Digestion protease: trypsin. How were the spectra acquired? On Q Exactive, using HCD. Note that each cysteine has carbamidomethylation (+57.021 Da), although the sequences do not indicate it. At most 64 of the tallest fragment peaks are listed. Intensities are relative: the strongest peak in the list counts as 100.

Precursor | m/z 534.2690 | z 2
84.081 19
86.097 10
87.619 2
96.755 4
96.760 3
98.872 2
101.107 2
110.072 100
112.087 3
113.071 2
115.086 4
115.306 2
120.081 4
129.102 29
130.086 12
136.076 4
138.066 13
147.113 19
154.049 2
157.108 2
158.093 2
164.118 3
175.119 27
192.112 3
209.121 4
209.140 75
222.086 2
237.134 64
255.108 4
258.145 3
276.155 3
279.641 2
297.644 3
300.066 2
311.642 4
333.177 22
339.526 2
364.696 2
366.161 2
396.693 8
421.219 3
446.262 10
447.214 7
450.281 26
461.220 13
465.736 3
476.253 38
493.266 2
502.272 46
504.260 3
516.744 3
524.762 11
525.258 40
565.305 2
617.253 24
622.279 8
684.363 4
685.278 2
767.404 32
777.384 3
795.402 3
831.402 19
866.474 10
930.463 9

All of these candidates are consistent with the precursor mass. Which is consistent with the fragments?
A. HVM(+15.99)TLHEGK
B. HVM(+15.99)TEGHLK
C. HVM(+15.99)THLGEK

C

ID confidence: near certain, 99%
Annotated peaks:
- 147.113: y1
- 276.155: y2
- 333.177: y3
- 446.262: y4
- 684.363: y6
- 831.402: y7
- 930.463: y8
- 465.736: y8²⁺
- 237.134: b2
- 622.279: b5
- 311.642: b5²⁺
- 396.693: b7²⁺
- 461.220: b8²⁺
- 129.102: y1-H2O
- 130.086: y1-NH3
- 258.145: y2-H2O
- 565.305: y5-H2O
- 767.404: y7-CH4SO
- 866.474: y8-CH4SO
- 366.161: b3-H2O
- 421.219: b4-CH4SO
- 209.140: a2
- 502.272: prec-CH4SO²⁺
- 525.258: prec-H2O²⁺
- 84.081: imm. K-NH3
- 86.097: imm. L/I
- 101.107: imm. K
- 110.072: imm. H